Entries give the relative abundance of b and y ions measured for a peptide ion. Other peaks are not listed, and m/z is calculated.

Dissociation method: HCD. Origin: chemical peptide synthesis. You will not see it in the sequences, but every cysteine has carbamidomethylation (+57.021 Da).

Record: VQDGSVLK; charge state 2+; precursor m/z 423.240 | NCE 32
147.113,300 [y1] 228.134,220 [b2] 260.197,550 [y2] 343.161,20 [b3] 359.265,120 [y3] 373.706,30 [y7++] 446.297,60 [y4] 487.215,60 [b5]
503.319,430 [y5] 618.346,1000 [y6] 746.404,400 [y7]

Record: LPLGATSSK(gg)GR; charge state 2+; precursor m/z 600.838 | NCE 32
175.119,30 [y1] 211.144,360 [b2] 232.140,30 [y2] 324.228,40 [b3] 375.199,20 [y6++] 381.250,50 [b4] 410.717,10 [y7++] 439.228,20 [y8++]
452.287,30 [b5] 474.278,30 [y3] 495.770,70 [y9++] 544.296,750 [y10++] 553.334,10 [b6] 561.310,70 [y4] 648.342,180 [y5] 749.390,320 [y6]
820.427,160 [y7] 877.449,1000 [y8] 990.533,590 [y9] 1087.585,100 [y10]

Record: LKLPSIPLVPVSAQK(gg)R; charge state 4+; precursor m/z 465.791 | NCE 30
175.119,50 [y1] 242.186,100 [b2] 270.181,60 [b5++] 273.161,20 [y3++] 300.507,30 [y7+++] 308.680,50 [y4++] 326.723,20 [b6++] 352.196,90 [y5++]
355.270,90 [b3] 375.250,70 [b7++] 401.730,30 [y6++] 403.575,110 [y10+++] 417.257,150 [y2] 431.792,20 [b8++] 450.257,810 [y7++] 452.323,20 [b4]
499.791,180 [y8++] 539.355,390 [b5] 545.315,260 [y3] 604.859,160 [y10++] 616.353,210 [y4] 652.439,240 [b6] 703.385,720 [y5] 749.492,20 [b7]
802.453,160 [y6] 862.576,150 [b8] 899.506,1000 [y7] 961.644,30 [b9] 998.574,90 [y8]